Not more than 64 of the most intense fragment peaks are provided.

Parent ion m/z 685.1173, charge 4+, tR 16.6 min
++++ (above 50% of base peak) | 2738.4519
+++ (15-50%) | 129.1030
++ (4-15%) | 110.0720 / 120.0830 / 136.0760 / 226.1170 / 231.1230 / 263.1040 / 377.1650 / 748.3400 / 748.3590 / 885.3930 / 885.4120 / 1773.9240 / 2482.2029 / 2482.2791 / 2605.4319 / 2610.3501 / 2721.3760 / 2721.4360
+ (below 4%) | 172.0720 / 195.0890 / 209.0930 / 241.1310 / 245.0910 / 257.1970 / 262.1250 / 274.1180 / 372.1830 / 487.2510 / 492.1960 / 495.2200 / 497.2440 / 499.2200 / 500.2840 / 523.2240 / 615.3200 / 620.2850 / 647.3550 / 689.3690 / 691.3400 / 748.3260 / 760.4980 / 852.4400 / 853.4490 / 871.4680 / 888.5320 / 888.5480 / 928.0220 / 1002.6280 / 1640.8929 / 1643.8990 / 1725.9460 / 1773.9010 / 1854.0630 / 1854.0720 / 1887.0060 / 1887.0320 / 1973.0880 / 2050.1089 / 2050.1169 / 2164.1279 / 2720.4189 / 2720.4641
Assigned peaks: 110.07: H immonium; 120.08: F immonium; 129.10: b2 2+; 136.08: Y immonium; 257.20: b2; 372.18: internal GAKD; 377.17: y3; 487.25: internal KDKD; 492.20: y4; 500.28: b12 3+; 620.29: y5; 689.37: b6; 691.34: y6; 748.34: y7; 852.44: b7; 885.41: y8; 1643.90: y14; 1973.09: b16-NH3
Possible peptides:
1. KKGNFNYIEFTRILKHGAKDKDD [high, 99%]
Modifications: none
Monoisotopic mass: 2736.4347 Da
Share of listed intensity explained: 25%

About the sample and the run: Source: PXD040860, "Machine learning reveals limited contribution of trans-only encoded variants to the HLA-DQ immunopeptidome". The sample is from Homo sapiens. Experimental condition: run type: fraction series; strain: IHW09100; material: HLA-homozygous B lymphoblastoid cells; medium: RPMI with 15% fetal bovine serum and sodium pyruvate; extract: HLA-DQ-bound peptides (SPVL3 antibody affinity eluate); fraction: RP-HPLC fraction 22. Undigested sample; no protease applied. These spectra were measured on TripleTOF 5600.